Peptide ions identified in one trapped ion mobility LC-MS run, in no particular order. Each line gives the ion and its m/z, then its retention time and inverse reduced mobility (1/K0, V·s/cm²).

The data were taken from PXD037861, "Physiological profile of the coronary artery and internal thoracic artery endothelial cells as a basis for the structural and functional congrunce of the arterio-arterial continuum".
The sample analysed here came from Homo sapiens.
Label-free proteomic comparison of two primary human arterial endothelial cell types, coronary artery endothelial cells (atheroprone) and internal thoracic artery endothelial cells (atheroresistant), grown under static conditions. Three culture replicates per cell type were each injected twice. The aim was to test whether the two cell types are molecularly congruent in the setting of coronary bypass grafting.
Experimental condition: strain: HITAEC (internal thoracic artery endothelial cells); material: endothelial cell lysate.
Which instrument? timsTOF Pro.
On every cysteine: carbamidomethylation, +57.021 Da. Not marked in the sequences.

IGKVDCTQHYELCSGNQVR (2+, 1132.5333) RT 13.1 min; 1/K0 = 1.216
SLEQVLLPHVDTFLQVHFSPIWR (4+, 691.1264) RT 44.7 min; 1/K0 = 0.975
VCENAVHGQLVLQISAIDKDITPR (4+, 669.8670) RT 31.3 min; 1/K0 = 0.956
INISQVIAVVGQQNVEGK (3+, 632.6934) RT 36.8 min; 1/K0 = 0.908
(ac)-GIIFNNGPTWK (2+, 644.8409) RT 25.5 min; 1/K0 = 0.960
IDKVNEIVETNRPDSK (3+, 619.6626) RT 12.9 min; 1/K0 = 0.888
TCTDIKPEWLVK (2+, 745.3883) RT 22.0 min; 1/K0 = 1.052
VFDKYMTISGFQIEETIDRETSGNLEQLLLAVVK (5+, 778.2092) RT 46.9 min; 1/K0 = 0.973
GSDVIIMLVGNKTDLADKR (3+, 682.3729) RT 28.4 min; 1/K0 = 0.953
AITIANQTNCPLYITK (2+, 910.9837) RT 24.3 min; 1/K0 = 1.125
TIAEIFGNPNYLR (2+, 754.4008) RT 31.1 min; 1/K0 = 1.027
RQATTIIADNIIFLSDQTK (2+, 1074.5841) RT 33.0 min; 1/K0 = 1.229
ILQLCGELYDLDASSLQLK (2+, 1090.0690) RT 38.3 min; 1/K0 = 1.237
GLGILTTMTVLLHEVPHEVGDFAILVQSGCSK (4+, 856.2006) RT 47.0 min; 1/K0 = 1.073
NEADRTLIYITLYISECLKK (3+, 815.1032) RT 46.3 min; 1/K0 = 1.036
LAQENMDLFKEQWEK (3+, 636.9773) RT 26.0 min; 1/K0 = 0.889
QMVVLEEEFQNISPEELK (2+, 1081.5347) RT 35.4 min; 1/K0 = 1.261
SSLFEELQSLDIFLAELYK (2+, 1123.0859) RT 47.5 min; 1/K0 = 1.269
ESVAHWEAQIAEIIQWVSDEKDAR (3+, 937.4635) RT 46.7 min; 1/K0 = 1.124
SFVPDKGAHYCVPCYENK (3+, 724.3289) RT 17.7 min; 1/K0 = 0.913
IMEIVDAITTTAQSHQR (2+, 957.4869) RT 29.0 min; 1/K0 = 1.233
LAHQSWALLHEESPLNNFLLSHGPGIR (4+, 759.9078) RT 33.8 min; 1/K0 = 1.023